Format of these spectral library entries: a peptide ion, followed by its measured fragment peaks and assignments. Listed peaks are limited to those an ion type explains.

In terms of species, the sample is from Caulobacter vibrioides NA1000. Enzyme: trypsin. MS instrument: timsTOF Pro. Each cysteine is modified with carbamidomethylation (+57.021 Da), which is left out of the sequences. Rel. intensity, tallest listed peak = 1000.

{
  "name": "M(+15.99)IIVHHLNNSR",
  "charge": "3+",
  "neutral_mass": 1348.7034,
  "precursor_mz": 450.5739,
  "peakList": {"310.2118": [130, "b3-64"], "350.2199": [141, "IVH internal"], "473.2086": [105, "y4-17"], "488.7591": [248, "y8(2+)"], "490.2417": [227, "y4"], "585.3099": [118, "y5-18"], "603.3210": [608, "y5"], "740.3727": [1000, "y6"], "877.4309": [140, "y7"], "1089.5813": [545, "y9"]}
}
Reliability: firm, 99%

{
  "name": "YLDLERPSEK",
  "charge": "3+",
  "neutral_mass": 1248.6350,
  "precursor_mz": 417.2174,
  "peakList": {"249.1575": [103, "a2"], "399.2339": [86, "LER internal"], "460.2405": [324, "y4"], "470.2320": [105, "ERPS internal"], "478.2487": [66, "y8-18(2+)"], "514.2615": [321, "DLER internal"], "598.3360": [72, "y5-18"], "599.3090": [100, "y5-17"], "616.3415": [301, "y5"], "727.3726": [152, "y6-18"], "728.3619": [294, "y6-17"], "745.3828": [454, "y6"], "858.4659": [406, "y7"], "956.4670": [153, "y8-17"], "956.4880": [129, "b8-18"], "973.4920": [1000, "y8"], "1086.5785": [249, "y9"]}
}
Reliability: firm, 99%

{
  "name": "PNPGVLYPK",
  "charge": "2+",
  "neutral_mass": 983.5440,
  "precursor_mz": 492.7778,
  "peakList": {"244.1672": [104, "y2"], "254.1477": [75, "PGV internal"], "407.2240": [106, "y3"], "465.2413": [54, "b5"], "484.2610": [50, "parent-17(2+)"], "502.3024": [259, "y4-18"], "520.3038": [54, "y4"], "530.2966": [416, "PGVLY internal"], "578.3359": [74, "b6"], "619.3871": [70, "y5"], "676.4027": [144, "y6"], "773.4520": [1000, "y7"], "887.4954": [197, "y8"]}
}
Reliability: firm, 99%